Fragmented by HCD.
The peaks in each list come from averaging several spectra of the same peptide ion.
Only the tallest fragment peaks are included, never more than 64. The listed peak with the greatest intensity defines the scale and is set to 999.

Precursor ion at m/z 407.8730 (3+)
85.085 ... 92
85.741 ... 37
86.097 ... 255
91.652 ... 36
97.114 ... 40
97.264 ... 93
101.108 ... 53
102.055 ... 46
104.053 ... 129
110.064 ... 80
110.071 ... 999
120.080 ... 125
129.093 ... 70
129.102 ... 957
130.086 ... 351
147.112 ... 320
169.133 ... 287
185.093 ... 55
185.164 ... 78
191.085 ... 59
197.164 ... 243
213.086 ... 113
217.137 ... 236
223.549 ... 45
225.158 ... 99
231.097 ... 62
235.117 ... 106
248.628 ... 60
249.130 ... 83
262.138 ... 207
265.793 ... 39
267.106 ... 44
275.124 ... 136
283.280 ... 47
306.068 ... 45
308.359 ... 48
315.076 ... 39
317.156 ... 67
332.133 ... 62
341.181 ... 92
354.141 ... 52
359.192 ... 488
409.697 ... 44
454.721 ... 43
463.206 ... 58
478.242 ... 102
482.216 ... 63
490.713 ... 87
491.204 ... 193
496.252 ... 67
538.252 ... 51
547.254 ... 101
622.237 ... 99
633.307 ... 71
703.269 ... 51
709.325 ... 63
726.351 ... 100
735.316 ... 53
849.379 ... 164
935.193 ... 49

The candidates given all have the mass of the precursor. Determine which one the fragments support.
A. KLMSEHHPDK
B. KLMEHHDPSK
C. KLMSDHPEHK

Selected: A, KLMSEHHPDK.

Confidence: very strong
Ion assignments:
| m/z | ion |
|---|---|
| 86.097 | imm L/I |
| 101.108 | a1 |
| 102.055 | imm E |
| 104.053 | imm M |
| 110.071 | imm H |
| 129.102 | y1-H2O |
| 130.086 | y1-NH3 |
| 147.112 | y1 |
| 185.093 | internal PD-CO |
| 213.086 | internal PD |
| 225.158 | b2-NH3 |
| 235.117 | internal HP |
| 248.628 | y4++ |
| 262.138 | y2 |
| 267.106 | internal EH |
| 275.124 | internal HH |
| 317.156 | y5++ |
| 341.181 | y3-H2O |
| 354.141 | internal SEH |
| 359.192 | y3 |
| 478.242 | y4-H2O |
| 490.713 | y8++ |
| 491.204 | internal SEHH |
| 496.252 | y4 |
| 538.252 | b9++ |
| 547.254 | y9++ |
| 633.307 | y5 |
| 709.325 | b6-NH3 |
| 726.351 | b6 |
| 849.379 | y7 |